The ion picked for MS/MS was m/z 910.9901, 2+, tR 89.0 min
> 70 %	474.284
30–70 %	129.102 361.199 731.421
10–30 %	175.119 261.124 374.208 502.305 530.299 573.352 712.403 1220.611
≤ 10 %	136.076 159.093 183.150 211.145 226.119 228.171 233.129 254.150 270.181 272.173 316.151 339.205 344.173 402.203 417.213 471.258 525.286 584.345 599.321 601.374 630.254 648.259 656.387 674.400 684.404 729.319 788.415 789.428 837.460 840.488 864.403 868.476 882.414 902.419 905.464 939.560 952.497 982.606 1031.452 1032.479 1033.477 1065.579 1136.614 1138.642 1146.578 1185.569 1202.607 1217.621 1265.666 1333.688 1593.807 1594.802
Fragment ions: 175.119: y1+, 361.199: y2+, 474.284: y3+, 573.352: y4+, 674.400: y5+, 731.421: y6+, 882.414: y7+, 1220.611: y10+, 1333.688: y11+, 1593.807: y13+, 228.171: b2+, 601.374: b5+, 939.560: b8+, 344.173: y2-NH3+, 656.387: y5-H2O+, 864.403: y7-H2O+, 1202.607: y10-H2O+, 211.145: b2-NH3+, 471.258: b4-NH3+, 584.345: b5-NH3+, 226.119: int PQ, 233.129: int PY-CO, 261.124: int PY, 339.205: int LPQ, 374.208: int PYL, 502.305: int KPYL, 599.321: int PYLPQ, 712.403: int PYLPQI, 136.076: immonium Y, 159.093: immonium W, 1594.802: y13+ 13C
Peptide call: VKPYLPQIC(triox)GTVLWR
ID confidence: favoured, 80%
Other possibilities: KVPYLPQIC(triox)GTVLWR, outside chance, 10%
Precursor neutral mass: 1819.966 Da

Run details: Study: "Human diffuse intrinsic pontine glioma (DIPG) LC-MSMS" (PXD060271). Sample origin: Homo sapiens. Protease: trypsin. Mass spectrometer: Q Exactive HF. Fragmentation method: HCD.